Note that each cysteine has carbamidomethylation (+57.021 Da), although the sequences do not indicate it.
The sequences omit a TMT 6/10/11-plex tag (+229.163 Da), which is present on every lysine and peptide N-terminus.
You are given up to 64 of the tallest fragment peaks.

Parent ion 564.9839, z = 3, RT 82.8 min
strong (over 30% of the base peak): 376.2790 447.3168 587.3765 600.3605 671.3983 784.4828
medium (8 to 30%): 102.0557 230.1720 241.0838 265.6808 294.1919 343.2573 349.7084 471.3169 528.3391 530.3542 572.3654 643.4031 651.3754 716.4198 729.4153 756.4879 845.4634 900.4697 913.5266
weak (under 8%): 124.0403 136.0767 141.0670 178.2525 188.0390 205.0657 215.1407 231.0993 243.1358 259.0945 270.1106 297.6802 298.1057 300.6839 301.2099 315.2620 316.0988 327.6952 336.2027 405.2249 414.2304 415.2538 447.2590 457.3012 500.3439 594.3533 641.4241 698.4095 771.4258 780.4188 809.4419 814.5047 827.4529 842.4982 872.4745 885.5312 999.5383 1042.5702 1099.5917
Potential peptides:
1. LQEALEEGM(+15.99)AK - 99%
Mass error: +7.6 ppm; Explained intensity: 78%; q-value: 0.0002; Source protein: Transposase (Dhaf_2384, B8FTH9); Residues: 248-258; Taxon: Desulfitobacterium hafniense; Neutral mass: 1691.930 Da; Residues the ladder does not order: none
Identified fragments: 102.0557 imm E | 205.0657 GM(+15.99) internal | 215.1407 LE-CO internal | 230.1720 cleaved tag | 231.0993 EE-CO internal | 241.0838 EE-H2O internal | 243.1358 LE internal | 259.0945 EE internal | 265.6808 y(3)-CH4SO²⁺ | 297.6802 y(3)²⁺ | 315.2620 a(1) | 343.2573 b(1) | 376.2790 y(1) | 447.3168 y(2) | 471.3169 b(2) | 530.3542 y(3)-CH4SO | 572.3654 a(3) | 587.3765 y(4)-CH4SO | 594.3533 y(3) | 600.3605 b(3) | 643.4031 a(4) | 651.3754 y(4) | 671.3983 b(4) | 716.4198 y(5)-CH4SO | 756.4879 a(5) | 780.4188 y(5) | 784.4828 b(5) | 845.4634 y(6)-CH4SO | 885.5312 a(6) | 913.5266 b(6) | 1042.5702 b(7) | 1099.5917 b(8)

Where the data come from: organism=Desulfitobacterium hafniense DCB-2. Conditions of this sample: strain: DCB-2; material: cells; extract: OFF-Gel peptide fraction; fraction: 01. Protease used: trypsin. Measured on Orbitrap Fusion Lumos (HCD).